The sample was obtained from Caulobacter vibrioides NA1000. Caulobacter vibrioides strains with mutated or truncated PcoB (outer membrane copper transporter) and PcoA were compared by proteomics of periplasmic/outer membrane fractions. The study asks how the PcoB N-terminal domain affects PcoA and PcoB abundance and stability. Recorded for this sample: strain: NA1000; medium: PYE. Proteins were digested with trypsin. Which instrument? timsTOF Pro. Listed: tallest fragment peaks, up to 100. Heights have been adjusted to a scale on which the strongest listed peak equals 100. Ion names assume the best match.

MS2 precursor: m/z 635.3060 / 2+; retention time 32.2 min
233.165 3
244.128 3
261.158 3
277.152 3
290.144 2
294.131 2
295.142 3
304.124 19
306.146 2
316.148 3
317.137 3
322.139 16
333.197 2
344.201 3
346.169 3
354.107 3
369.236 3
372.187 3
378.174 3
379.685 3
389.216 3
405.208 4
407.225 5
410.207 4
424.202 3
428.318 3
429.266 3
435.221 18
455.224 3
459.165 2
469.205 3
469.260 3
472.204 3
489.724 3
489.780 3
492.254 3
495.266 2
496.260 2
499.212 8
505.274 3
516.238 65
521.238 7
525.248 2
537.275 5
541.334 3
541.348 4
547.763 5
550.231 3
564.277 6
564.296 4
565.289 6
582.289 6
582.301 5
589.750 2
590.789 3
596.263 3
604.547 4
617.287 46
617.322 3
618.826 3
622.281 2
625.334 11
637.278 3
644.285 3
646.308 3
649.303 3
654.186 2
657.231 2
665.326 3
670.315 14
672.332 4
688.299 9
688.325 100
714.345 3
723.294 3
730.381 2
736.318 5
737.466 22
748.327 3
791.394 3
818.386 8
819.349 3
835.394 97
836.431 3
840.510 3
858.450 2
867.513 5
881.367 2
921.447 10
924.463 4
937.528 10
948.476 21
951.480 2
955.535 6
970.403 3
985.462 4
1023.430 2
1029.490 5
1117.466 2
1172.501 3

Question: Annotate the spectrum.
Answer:
ion	m/z
y6	688.325
y7	835.394
y4	516.238
y5	617.287
y8	948.476
b3-H2O	304.124
b4	435.221
b3	322.139
y6-H2O	670.315
y4-NH3	499.212
b5	582.289
b5-H2O	564.277
a4	407.225
y9-NH3 2+	547.763
y10-H2O 2+	590.789
int YL	277.152
int LF-CO	233.165
int LF	261.158
y2	290.144

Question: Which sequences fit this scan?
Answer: ASYLFATPEDR [very high, 99%]

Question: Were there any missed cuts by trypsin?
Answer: None present.

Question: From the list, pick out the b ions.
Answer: b3, b4 and b5.